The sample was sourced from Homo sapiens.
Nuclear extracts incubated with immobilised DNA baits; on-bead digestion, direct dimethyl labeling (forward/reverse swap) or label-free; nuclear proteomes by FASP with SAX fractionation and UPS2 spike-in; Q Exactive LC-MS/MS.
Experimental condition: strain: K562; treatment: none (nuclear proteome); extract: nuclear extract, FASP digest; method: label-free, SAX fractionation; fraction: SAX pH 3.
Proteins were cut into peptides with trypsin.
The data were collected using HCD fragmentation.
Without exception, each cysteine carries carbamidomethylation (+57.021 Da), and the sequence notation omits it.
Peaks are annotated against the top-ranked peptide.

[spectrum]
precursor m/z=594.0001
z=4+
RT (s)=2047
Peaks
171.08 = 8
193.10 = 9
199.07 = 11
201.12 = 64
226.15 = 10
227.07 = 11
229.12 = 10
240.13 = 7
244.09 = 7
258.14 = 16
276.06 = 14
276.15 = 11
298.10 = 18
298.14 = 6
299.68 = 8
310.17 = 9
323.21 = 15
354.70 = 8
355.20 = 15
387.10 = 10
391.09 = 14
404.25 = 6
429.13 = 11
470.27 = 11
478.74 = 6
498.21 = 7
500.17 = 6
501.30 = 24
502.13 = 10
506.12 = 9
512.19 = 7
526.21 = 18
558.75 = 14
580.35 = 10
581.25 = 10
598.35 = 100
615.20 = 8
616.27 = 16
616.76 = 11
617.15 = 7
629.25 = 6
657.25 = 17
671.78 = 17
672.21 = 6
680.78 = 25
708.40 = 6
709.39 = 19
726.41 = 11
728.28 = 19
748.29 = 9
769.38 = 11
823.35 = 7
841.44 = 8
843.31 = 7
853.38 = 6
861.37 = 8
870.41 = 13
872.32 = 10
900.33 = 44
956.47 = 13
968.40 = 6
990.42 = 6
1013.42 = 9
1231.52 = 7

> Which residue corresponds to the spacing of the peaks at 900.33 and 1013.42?
The two peaks differ by 113.09; this matches leucine or isoleucine (L/I), residue mass 113.08.

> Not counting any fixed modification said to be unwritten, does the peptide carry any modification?
Yes, as follows: deamidation on N7.

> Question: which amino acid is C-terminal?
K, that is, lysine.

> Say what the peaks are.
276.15 y2 +EK, 404.25 y3 +K, 501.30 y4 +P, 598.35 y5 +P, 299.68 y5^2, 726.41 y6 +Q, 841.44 y7 +D, 956.47 y8 +D, 478.74 y8^2, 558.75 y9^2 +C, 1231.52 y10 +D, 616.27 y10^2, 680.78 y11^2 +E, 823.35 y14^2 +N[Deamidated]GI, 229.12 b2 +DL, 526.21 b4 +CH, 657.25 b5 +M, 728.28 b6 +A, 843.31 b7 +N[Deamidated], 900.33 b8 +G, 1013.42 b9 +I, 629.25 b11^2 +ED, 258.14 y2-18, 580.35 y5-18, 708.40 y6-18, 709.39 y6-17, 354.70 y6-18^2, 355.20 y6-17^2, 671.78 y11-18^2, 498.21 b9-18^2, 201.12 a2, 226.15 int PK, 244.09 int DQ, 276.06 int DC, 298.10 int CH, 323.21 int PPK, 391.09 int DCD, 429.13 int CHM, 500.17 int CHMA, 506.12 int DCDD

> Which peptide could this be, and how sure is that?
1) DLCHMAN[Deamidated]GIEDCDDQPPKEK: secure

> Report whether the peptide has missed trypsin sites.
It contains 1, located after K18.

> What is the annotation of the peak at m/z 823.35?
Ion y14^2 is the peak at m/z 823.35: the last 14 residues (NGIEDCDDQPPKEK), charge 2+.

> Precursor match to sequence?
Since the calculated m/z is 594.0003, the error works out to -0.3 ppm.

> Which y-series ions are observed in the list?
y2, y3, y4, y5, y6, y7, y8, y9, y10, y11 and y14.